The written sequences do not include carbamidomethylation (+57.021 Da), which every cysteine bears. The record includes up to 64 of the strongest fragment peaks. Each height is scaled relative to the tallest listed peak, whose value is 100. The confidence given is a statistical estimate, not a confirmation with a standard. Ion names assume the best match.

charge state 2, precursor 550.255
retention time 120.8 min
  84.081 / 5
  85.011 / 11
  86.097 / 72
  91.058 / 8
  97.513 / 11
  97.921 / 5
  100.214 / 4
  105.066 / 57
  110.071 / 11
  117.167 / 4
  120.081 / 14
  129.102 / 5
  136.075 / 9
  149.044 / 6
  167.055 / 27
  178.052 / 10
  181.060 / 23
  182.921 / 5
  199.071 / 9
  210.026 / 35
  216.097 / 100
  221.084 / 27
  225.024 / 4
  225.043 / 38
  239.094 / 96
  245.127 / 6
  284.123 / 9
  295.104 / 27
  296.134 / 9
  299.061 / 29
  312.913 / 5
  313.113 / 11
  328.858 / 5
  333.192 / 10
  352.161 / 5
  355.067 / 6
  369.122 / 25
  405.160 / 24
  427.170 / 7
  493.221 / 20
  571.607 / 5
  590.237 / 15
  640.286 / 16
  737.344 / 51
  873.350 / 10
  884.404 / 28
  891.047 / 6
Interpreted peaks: {"333.192": "y2", "493.221": "y3", "640.286": "y4", "737.344": "y5", "884.404": "y6", "216.097": "b2", "129.102": "y1-H2O", "199.071": "b2-NH3", "405.160": "internal-PFC", "84.081": "imm K-NH3", "120.081": "imm F"}
Top candidate: SQFPFCWK [0.99]
PTMs: only the fixed ones
Chemical formula: C53H70N12O12S
Theoretical neutral mass: 1098.4957 Da
Bonds covered: 5 of 7
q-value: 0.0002
Measured neutral mass: 1098.495 Da
Residues whose order the peaks leave open: S1-Q2, W7-K8

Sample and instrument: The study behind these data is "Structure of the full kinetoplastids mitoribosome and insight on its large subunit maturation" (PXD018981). The study's record names Leishmania tarentolae and Trypanosoma cruzi cruzi. The proteins were cleaved with trypsin. The measurements were made on Q Exactive.